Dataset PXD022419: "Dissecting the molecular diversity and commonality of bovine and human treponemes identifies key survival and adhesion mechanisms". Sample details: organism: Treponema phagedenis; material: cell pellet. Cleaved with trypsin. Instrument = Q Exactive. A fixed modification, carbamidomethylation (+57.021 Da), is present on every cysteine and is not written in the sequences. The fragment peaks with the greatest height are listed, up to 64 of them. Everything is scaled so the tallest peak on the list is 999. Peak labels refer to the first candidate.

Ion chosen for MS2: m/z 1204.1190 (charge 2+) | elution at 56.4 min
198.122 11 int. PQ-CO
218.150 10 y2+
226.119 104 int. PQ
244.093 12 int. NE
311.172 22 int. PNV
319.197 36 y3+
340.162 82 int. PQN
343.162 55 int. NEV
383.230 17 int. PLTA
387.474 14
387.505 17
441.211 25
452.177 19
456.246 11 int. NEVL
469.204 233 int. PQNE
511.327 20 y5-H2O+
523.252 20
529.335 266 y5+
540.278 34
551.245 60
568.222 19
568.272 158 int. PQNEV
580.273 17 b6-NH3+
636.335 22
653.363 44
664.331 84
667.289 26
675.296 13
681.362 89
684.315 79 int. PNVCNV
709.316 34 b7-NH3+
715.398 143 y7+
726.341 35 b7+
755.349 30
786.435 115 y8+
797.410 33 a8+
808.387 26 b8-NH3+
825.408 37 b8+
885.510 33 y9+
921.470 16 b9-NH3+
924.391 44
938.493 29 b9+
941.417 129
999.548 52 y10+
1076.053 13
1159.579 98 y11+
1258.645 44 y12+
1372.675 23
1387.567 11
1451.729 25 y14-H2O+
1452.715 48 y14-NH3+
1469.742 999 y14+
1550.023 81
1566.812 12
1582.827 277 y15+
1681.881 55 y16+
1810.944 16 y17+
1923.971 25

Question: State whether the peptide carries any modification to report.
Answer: No, none.

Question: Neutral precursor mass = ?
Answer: 2406.223 Da, i.e. (m/z − 1.00728) × 2.

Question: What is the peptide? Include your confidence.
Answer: TGVPQNEVLPNVCNVAGEPLTAK
Probability: 99%

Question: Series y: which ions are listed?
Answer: y2, y3, y5, y7, y8, y9, y10, y11, y12, y14, y15, y16 and y17.

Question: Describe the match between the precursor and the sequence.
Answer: The calculated m/z equals 1204.1179; accordingly, the error equals +0.9 ppm.

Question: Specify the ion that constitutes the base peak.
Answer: Identity of m/z 1469.742: y14+ - the last 14 residues (PNVCNVAGEPLTAK), charge 1+.

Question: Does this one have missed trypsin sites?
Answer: No, none.